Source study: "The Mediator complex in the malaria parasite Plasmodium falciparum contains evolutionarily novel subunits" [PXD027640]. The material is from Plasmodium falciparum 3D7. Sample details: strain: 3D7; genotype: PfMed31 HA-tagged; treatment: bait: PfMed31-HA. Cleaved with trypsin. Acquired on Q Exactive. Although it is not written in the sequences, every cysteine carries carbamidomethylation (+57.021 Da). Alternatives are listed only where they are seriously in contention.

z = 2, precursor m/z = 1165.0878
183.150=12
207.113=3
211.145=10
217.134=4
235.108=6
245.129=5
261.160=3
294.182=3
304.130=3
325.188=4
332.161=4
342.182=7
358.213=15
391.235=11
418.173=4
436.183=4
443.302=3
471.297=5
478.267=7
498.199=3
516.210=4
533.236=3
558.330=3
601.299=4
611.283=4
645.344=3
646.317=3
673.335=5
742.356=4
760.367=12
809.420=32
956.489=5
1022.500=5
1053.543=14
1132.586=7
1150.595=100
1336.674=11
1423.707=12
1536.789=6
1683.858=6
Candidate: FSSNPIFLSWPPFPSFSPFK 99%
Modified residues: none
Calculated mass: 2328.1619 Da
Precursor mass error: -0.4 ppm
Intensity explained: 89%
Source protein: Mediator of RNA polymerase II transcription subunit 17, putative (PF3D7_0520200, Q8I3Q8)
Position in protein: 233-252
Organism: Plasmodium falciparum
Identified fragments: [(183.150, "PI-28 internal"), (207.113, "a2"), (211.145, "PI internal"), (217.134, "PF-28 internal"), (235.108, "b2"), (245.129, "PF internal"), (261.160, "IF internal"), (294.182, "y2"), (304.130, "b3-18"), (325.188, "NPI internal"), (332.161, "FPS internal"), (342.182, "PPF internal"), (358.213, "PIF internal"), (391.235, "y3"), (418.173, "b4-18"), (436.183, "b4"), (471.297, "PIFL internal"), (478.267, "y4"), (516.210, "b5-17"), (533.236, "b5"), (558.330, "PIFLS internal"), (646.317, "b6"), (673.335, "PPFPSF internal"), (809.420, "y7"), (956.489, "y8"), (1053.543, "y9"), (1132.586, "y10-18"), (1150.595, "y10"), (1336.674, "y11"), (1423.707, "y12"), (1536.789, "y13"), (1683.858, "y14")]